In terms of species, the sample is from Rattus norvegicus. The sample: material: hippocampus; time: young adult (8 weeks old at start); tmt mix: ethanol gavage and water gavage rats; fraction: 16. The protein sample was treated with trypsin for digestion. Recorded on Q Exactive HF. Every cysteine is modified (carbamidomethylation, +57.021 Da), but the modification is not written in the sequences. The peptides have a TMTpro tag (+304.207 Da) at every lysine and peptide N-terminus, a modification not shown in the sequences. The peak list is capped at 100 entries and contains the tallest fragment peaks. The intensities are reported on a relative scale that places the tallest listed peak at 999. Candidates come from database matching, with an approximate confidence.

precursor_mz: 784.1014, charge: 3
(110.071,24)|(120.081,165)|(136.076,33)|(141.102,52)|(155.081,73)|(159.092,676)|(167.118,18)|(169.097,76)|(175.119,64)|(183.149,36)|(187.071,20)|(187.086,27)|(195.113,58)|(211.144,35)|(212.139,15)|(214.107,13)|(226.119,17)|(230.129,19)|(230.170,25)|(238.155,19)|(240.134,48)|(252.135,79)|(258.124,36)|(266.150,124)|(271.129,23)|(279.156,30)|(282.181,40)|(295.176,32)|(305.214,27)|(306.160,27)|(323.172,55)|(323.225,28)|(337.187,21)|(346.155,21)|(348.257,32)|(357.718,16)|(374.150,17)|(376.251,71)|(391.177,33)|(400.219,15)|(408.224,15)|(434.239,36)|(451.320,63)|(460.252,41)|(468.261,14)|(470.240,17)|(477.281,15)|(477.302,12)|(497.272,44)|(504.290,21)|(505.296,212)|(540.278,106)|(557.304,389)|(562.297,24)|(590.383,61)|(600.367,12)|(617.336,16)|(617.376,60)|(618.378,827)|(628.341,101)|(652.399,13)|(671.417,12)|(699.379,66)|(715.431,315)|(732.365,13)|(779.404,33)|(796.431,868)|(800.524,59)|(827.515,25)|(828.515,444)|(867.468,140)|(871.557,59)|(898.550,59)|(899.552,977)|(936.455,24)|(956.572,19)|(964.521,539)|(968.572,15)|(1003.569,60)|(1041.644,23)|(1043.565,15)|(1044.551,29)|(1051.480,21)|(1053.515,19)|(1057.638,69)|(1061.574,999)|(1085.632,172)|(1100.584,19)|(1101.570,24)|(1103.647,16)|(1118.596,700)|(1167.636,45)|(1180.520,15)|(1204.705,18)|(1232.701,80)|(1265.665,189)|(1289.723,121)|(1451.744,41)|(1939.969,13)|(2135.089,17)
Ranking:
* AELPLAWFGPPAPAAPPSTR, firm
Modified residues: only the fixed ones | Theoretical neutral mass: 2349.2806 Da | Bond coverage: 17 of 19 | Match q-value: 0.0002 | Protein: Transmembrane protein 132E (Tmem132e, A0A096MJF9) | Position in protein: 193-212 | Species: Rattus norvegicus
Assigned peaks: 175.12 is y1; 460.25 is y4; 557.30 is y5; 279.16 is y5^2; 628.34 is y6; 699.38 is y7; 796.43 is y8; 867.47 is y9; 434.24 is y9^2; 964.52 is y10; 1061.57 is y11; 1118.60 is y12; 1265.67 is y13; 1451.74 is y14; 376.25 is b1; 505.30 is b2; 618.38 is b3; 715.43 is b4; 828.52 is b5; 899.55 is b6; 1085.63 is b7; 1232.70 is b8; 1289.72 is b9; 540.28 is y5-NH3; 306.16 is y6-NH3^2; 779.40 is y8-NH3; 1043.57 is y11-H2O; 1044.55 is y11-NH3; 1100.58 is y12-H2O; 1101.57 is y12-NH3; 600.37 is b3-H2O; 348.26 is a1; 477.30 is a2; 590.38 is a3; 800.52 is a5; 871.56 is a6; 1057.64 is a7; 1204.71 is a8; 141.10 is internal-PA-CO; 155.08 is internal-GP; 167.12 is internal-PP-CO; 169.10 is internal-PA; 183.15 is internal-LP-CO; 195.11 is internal-PP; 211.14 is internal-LP; 230.13 is internal-AW-CO; 240.13 is internal-APA; 252.14 is internal-GPP; 258.12 is internal-AW; 266.15 is internal-PPA; 282.18 is internal-PLA; 323.17 is internal-GPPA; 337.19 is internal-PAPA; 391.18 is internal-WFG; 408.22 is internal-PAPAA; 468.26 is internal-PLAW; 120.08 is immonium F; 159.09 is immonium W; 305.21 is tag ion